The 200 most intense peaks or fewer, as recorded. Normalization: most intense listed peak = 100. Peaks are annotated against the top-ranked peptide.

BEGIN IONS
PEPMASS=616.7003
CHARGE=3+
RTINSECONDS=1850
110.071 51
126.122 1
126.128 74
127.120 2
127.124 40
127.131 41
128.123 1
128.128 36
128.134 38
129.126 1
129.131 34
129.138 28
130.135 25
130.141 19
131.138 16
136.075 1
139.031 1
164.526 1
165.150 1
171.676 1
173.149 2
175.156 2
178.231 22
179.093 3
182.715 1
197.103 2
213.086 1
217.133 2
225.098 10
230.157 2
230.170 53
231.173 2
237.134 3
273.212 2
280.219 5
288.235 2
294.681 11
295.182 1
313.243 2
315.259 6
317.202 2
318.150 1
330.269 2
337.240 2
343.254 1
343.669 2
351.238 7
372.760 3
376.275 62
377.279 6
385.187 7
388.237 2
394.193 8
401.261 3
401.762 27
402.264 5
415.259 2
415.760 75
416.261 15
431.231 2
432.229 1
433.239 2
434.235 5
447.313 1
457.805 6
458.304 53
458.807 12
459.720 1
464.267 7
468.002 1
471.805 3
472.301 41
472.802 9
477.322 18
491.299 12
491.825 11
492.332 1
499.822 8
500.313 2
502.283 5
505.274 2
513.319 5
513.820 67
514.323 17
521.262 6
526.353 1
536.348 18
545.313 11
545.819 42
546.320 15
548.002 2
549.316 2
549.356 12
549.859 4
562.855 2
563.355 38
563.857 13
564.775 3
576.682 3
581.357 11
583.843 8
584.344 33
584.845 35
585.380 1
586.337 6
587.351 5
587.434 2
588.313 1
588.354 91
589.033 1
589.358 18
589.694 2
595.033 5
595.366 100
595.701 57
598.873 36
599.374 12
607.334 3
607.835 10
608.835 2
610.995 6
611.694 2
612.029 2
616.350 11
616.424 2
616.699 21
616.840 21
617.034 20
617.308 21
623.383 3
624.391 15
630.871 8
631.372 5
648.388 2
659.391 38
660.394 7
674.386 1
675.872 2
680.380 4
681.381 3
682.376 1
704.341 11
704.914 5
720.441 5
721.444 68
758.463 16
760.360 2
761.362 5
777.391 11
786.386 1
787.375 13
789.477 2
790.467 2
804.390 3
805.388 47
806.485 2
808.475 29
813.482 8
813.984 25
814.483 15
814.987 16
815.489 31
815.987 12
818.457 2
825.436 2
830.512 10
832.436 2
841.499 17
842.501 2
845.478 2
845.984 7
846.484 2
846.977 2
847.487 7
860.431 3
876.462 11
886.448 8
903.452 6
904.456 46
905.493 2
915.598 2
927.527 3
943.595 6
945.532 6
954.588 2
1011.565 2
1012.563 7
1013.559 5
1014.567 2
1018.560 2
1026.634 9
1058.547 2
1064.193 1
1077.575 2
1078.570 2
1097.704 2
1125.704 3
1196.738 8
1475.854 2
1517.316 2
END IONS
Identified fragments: 376.275 [y1], 491.299 [y2], 588.354 [y3], 294.681 [y3 2+], 659.391 [y4], 758.463 [y5], 905.493 [y6], 351.238 [b2 2+], 830.512 [b3], 415.760 [b3 2+], 943.595 [b4], 472.301 [b4 2+], 545.819 [b5 2+], 630.871 [b7 2+], 841.499 [y6-CH4SO], 813.482 [b3-NH3], 1026.634 [b5-CH4SO], 1125.704 [b6-CH4SO], 1196.738 [b7-CH4SO], 915.598 [a4], 595.366 [prec-CH4SO 3+], 616.699 [prec 3+], 318.150 [M(ox)VA internal], 431.231 [IM(ox)VA internal], 230.170 [whole tag], 126.122 [reporter], 126.128 [reporter], 127.120 [reporter], 127.124 [reporter], 127.131 [reporter], 128.123 [reporter], 128.128 [reporter], 128.134 [reporter], 129.126 [reporter], 129.131 [reporter], 129.138 [reporter], 130.135 [reporter], 130.141 [reporter], 131.138 [reporter], 231.173 [whole tag M+1], 295.182 [y3 2+ M+1], 377.279 [y1 M+1], 416.261 [b3 2+ M+1], 472.802 [b4 2+ M+1], 546.320 [b5 2+ M+1], 589.358 [y3 M+1], 595.701 [prec-CH4SO 3+ M+1], 617.034 [prec 3+ M+1], 631.372 [b7 2+ M+1], 660.394 [y4 M+1], 842.501 [y6-CH4SO M+1]
Call: (tmt)-K(tmt)NEIM(ox)VAPDK(tmt)
Estimated confidence: 99%
Other possibilities: -
Modified residues: a TMT 6/10/11-plex tag on the N-terminus, a TMT 6/10/11-plex tag on K1, oxidation on M5 and a TMT 6/10/11-plex tag on K10
Molecular formula: C73[13C]12H145N16[15N]3O23S
Error: -0.2 ppm
Neutral mass: 1847.079 Da
Order not shown by the fragments: K1-N2
Further peaks fit a co-eluting peptide: (tmt)-SANDSTVHSPFTK(tmt) (3+), giving 388.237 [b2], 477.322 [y2], 502.283 [b3], 617.308 [b4], 624.391 [y3], 704.341 [b5], 721.444 [y4], 805.388 [b6], 808.475 [y5], 904.456 [b7], 945.532 [y6]

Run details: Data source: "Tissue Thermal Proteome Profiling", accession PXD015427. The sample under study is from Rattus norvegicus. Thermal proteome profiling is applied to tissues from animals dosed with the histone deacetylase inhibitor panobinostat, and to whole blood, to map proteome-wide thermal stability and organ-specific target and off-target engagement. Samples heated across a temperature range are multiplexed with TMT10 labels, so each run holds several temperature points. Proteins were proteolysed with trypsin. The spectra come from Q Exactive, and fragmentation was by HCD.